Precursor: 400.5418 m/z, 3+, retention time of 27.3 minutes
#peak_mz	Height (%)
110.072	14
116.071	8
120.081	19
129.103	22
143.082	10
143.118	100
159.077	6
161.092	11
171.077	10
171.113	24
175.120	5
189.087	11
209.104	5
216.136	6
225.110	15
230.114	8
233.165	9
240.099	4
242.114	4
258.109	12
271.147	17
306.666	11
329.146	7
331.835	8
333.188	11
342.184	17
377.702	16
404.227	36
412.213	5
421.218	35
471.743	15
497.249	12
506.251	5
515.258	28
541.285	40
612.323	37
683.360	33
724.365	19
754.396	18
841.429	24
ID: GLSTSAAAHAASR (99%)
Molecular formula: C48H82N18O18
Error: -1.6 ppm
Intensity explained: 79%
Backbone bonds with an ion: 10 of 12
From protein: Isocitrate dehydrogenase [NAD] subunit beta, mitochondrial (IDH3B, O43837)
Location: 25-37
Protein's organism: Homo sapiens
Stretches of unproven order: G1-L2, A11-S12
Fragment ions:
  110.07 imm. H
  143.08 internal AA
  143.12 a2
  159.08 internal SA
  161.09 internal ST-CO
  171.08 internal ST-H2O
  171.11 b2
  175.12 y1
  189.09 internal ST
  209.10 internal AH
  230.11 internal SAA
  271.15 y5 2+
  306.67 y6 2+
  333.19 y3
  342.18 y7 2+
  377.70 y8 2+
  404.23 y4
  412.21 y9-H2O 2+
  421.22 y9 2+
  471.74 y10 2+
  506.25 y11-H2O 2+
  515.26 y11 2+
  541.29 y5
  612.32 y6
  683.36 y7
  754.40 y8
  841.43 y9

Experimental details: Species: Homo sapiens. Protease: trypsin. Tandem mass spectra were obtained by HCD.